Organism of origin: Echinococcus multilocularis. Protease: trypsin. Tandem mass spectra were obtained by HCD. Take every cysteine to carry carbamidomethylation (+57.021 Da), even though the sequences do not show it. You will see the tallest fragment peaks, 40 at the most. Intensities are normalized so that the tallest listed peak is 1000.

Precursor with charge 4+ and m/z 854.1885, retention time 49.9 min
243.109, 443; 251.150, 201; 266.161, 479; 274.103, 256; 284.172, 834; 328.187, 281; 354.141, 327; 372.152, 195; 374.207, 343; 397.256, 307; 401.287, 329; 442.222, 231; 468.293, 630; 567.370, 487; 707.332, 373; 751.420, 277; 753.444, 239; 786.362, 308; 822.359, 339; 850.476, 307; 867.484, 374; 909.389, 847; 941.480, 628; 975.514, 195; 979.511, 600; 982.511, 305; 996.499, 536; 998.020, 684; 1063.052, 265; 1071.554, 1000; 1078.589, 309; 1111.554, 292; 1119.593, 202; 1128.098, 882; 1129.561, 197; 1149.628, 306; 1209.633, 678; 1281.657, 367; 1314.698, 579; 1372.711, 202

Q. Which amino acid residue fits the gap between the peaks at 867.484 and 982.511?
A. The spacing comes out at 115.027. That corresponds to aspartate (D), residue mass 115.027.

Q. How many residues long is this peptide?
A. Number of residues: 29.

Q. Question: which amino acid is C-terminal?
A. K = lysine.

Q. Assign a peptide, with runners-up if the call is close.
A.
1. VVENQTDPLYLFLSERLDGIEDNWVALHK (firm, 99%)

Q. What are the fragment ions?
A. 243.11 [internal NQ] | 251.15 [internal LH] | 266.16 [y2-H2O+] | 284.17 [y2+] | 328.19 [b3+] | 354.14 [internal ENQ-H2O] | 372.15 [internal ENQ] | 374.21 [internal PLY] | 397.26 [y3+] | 468.29 [y4+] | 753.44 [y6+] | 786.36 [b7+] | 867.48 [y7+] | 941.48 [y16++] | 982.51 [y8+] | 996.50 [b9+] | 998.02 [y17++] | 1063.05 [y18-NH3++] | 1071.55 [y18++] | 1111.55 [y9+] | 1119.59 [y19-NH3++] | 1128.10 [y19++] | 1209.63 [y20++] | 1281.66 [y11+] | 1314.70 [y22++]